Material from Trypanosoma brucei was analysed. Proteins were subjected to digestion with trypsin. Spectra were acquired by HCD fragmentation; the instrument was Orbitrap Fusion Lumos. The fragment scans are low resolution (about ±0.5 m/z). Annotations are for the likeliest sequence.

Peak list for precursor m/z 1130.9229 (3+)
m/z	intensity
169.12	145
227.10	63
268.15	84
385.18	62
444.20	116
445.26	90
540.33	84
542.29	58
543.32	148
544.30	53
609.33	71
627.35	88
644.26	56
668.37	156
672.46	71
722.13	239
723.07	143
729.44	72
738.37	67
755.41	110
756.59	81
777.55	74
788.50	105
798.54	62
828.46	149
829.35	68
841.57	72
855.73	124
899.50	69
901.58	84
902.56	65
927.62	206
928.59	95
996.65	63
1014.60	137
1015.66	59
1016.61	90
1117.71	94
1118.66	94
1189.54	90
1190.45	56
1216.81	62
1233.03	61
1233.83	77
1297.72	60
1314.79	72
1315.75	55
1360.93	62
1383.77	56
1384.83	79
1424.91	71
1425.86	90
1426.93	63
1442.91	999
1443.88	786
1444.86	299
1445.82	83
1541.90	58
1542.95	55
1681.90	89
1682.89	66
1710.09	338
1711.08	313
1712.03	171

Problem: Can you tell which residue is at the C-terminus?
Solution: It is lysine (K).

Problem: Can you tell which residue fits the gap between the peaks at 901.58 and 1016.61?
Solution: That is a gap of 115.03, so it matches aspartate (D) (residue mass 115.03).

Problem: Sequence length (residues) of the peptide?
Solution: It has 32 residues.

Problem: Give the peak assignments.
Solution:
169.12: b2-H2O
444.20: b4
543.32: b5
544.30: b5 13C
672.46: b6
722.13: y13²⁺
729.44: b7
777.55: b15²⁺
788.50: y7
828.46: b8
829.35: b8 13C
841.57: b16²⁺
855.73: y16²⁺
899.50: a9
901.58: y8
927.62: b9
928.59: b9 13C
996.65: b10-H2O
1014.60: b10
1015.66: b10 13C
1016.61: y9
1117.71: y10
1189.54: y22²⁺
1216.81: y11
1233.03: y23²⁺
1297.72: b13
1425.86: y13-NH3 or b14
1442.91: y13
1443.88: y13 13C
1541.90: y14
1542.95: y14 13C
1681.90: b16
1682.89: b16 13C
1710.09: y16
1711.08: y16 13C

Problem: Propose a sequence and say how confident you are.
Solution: (+42.01)-SGKEVEGVVSPADQQQPAVPEVTDITLEAARK
Confidence: high

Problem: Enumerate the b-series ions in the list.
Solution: b4, b5, b6, b7, b8, b9, b10, b13, b15 and b16.

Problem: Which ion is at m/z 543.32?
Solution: The ion at m/z 543.32 is b5, corresponding to the first 5 residues (SGKEV), charge 1+.

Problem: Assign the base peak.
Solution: The signal at m/z 1442.91 corresponds to y13, namely the last 13 residues (PEVTDITLEAARK), charge 1+.

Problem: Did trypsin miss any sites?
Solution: The count is 2, after K3 and R31.